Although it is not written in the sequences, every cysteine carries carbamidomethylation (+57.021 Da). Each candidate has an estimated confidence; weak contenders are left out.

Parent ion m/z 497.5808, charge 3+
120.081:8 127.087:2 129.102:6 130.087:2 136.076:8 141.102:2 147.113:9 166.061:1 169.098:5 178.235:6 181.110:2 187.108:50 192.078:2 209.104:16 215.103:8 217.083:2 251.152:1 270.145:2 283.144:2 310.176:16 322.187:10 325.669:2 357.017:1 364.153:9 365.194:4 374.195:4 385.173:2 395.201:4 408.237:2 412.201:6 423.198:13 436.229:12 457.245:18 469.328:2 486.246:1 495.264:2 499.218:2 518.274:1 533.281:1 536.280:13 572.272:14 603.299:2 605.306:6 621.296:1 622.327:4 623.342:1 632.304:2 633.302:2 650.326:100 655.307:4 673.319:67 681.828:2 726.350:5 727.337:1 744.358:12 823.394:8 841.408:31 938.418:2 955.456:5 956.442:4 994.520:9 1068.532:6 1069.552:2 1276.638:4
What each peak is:
147.113,y1
310.176,y2
457.245,y3
572.272,y4
673.319,y5
744.358,y6
841.408,y7
955.456,y8
1068.532,y9
603.299,y10^2+
1276.638,y11
215.103,b2
423.198,b4
536.280,b5
650.326,b6
325.669,b6^2+
374.195,b7^2+
129.102,y1-H2O
130.087,y1-NH3
655.307,y5-H2O
726.350,y6-H2O
727.337,y6-NH3
823.394,y7-H2O
412.201,y7-H2O^2+
938.418,y8-NH3
518.274,b5-H2O
633.302,b6-NH3
187.108,a2
395.201,a4
622.327,a6
141.102,int(PA-CO)
169.098,int(PA)
181.110,int(AH-CO)
209.104,int(AH)
217.083,int(TD)
251.152,int(HL)
270.145,int(PAT)
322.187,int(AHL)
364.153,int(TDF)
365.194,int(HLN)
385.173,int(PATD)
436.229,int(AHLN)
120.081,immonium F
136.076,immonium Y
Proposed sequence: DVAHLNPATDFYK, almost certain, 99%
Modifications: none
Theoretical neutral mass: 1489.7201 Da
Explained intensity: 91%
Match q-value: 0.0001
Measured neutral mass: 1489.721 Da
Order taken from the database: D1-V2

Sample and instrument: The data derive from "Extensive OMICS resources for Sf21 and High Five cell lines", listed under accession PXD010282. Species in the dataset: Spodoptera frugiperda and Trichoplusia ni. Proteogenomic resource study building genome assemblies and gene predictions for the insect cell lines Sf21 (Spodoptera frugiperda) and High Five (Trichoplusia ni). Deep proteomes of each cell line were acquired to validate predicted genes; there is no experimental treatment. Experimental condition: strain: High Five; material: cells; extract: tryptic peptides, high pH reversed-phase prefractionated; method: MaxQuant Andromeda peak list, HCD FTMS. Digestion was done with trypsin. The software merged each recognised isotope cluster into one peak at charge 1.